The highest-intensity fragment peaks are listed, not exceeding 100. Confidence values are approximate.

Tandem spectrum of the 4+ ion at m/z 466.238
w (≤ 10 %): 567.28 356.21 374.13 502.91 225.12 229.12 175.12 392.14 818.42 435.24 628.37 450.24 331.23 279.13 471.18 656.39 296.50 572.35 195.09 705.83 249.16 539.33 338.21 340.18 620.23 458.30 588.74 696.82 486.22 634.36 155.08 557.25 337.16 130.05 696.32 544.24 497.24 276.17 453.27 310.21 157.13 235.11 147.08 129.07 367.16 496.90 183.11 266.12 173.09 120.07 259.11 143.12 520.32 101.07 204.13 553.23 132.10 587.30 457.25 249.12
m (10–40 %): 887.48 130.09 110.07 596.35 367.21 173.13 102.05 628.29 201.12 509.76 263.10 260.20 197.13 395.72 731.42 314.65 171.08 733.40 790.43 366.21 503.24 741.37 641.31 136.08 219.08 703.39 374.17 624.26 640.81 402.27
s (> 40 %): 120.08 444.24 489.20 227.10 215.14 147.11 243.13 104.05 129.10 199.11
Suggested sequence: EIIPEFDMPGHGHAAIK
Match confidence: confident
Calculated mass: 1860.9193 Da | Intensity explained: 70% | Source protein: beta-N-acetylhexosaminidase (LOC116300351, A0A6P8IF06) | Termini: one end was not made by the enzyme
Assignments:
mz,ion
102.05,a(1)
104.05,immonium M
110.07,immonium H
120.08,immonium F
129.10,y(1)-H2O
130.09,y(1)-NH3
147.11,y(1)
155.08,PG internal
195.09,GH internal
199.11,PE-CO internal
215.14,a(2)
225.12,b(2)-H2O
227.10,PE internal
235.11,FD-CO internal
243.13,b(2)
260.20,y(2)
263.10,FD internal
266.12,GHA internal
296.50,y(9)^3
331.23,y(3)
337.16,GHAA internal
338.21,b(3)-H2O
340.18,IPE internal
356.21,b(3)
367.21,y(7)^2
374.13,EFD-H2O internal
374.17,PEF internal
392.14,EFD internal
395.72,y(8)^2
402.27,y(4)
444.24,y(9)^2
453.27,b(4)
486.22,PGHGH internal
489.20,PEFD internal
502.91,y(14)^3
503.24,y(14)^3+i
509.76,y(10)^2
539.33,y(5)
557.25,PGHGHA internal
567.28,y(11)^2
596.35,y(6)
620.23,PEFDM internal
640.81,y(12)^2
641.31,y(12)^2+i
696.32,y(13)-H2O^2
696.82,y(13)-NH3^2
790.43,y(8)
887.48,y(9)

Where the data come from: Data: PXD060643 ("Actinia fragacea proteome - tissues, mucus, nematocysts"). The material is from Actinia fragacea. The sample: extract: SDT buffer protein extract, trypsin digest. The protease here was trypsin. Instrument used: Q Exactive HF.